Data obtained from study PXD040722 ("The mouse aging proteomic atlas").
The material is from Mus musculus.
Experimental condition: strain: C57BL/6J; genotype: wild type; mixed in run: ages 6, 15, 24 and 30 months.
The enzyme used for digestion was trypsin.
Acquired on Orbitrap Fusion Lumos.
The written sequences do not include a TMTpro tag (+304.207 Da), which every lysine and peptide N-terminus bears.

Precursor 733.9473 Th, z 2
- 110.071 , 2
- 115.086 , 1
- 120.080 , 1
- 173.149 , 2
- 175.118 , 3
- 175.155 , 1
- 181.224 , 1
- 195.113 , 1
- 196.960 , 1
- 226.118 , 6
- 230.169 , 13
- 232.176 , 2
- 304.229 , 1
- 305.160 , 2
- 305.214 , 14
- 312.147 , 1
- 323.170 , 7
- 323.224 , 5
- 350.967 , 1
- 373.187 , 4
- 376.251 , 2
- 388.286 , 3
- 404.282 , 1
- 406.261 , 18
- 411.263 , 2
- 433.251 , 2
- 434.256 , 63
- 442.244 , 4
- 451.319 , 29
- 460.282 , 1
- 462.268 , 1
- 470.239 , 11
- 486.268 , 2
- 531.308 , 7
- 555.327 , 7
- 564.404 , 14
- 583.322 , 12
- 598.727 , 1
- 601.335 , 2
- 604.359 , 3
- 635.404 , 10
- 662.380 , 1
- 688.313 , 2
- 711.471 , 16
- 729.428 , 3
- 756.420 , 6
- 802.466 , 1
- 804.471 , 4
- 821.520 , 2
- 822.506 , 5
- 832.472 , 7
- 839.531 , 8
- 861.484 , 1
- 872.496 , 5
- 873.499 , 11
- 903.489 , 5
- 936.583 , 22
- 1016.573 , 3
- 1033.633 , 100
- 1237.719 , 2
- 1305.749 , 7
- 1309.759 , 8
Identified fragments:
451.319 y1 +K
564.404 y2 +I
711.471 y3 +F
839.531 y4 +Q
936.583 y5 +P
1033.633 y6 +P
434.256 b1 +E
531.308 b2 +P
756.420 b4 +PQ
903.489 b5 +F
1016.573 b6 +I
821.520 y4-H2O
822.506 y4-NH3
460.282 y5-NH3++
406.261 a1
195.113 PP internal
226.118 PQ internal
323.170 PPQ internal
373.187 PQF internal
470.239 PPQF internal
486.268 PQFI internal
583.322 PPQFI internal
120.080 imm(F)
305.214 whole tag
Possible sequences:
* EPPQFIK	99%
PTMs: only the fixed ones
Organism: Mus musculus
Measured neutral mass: 1465.880 Da
Order not fixed by the main ion series: none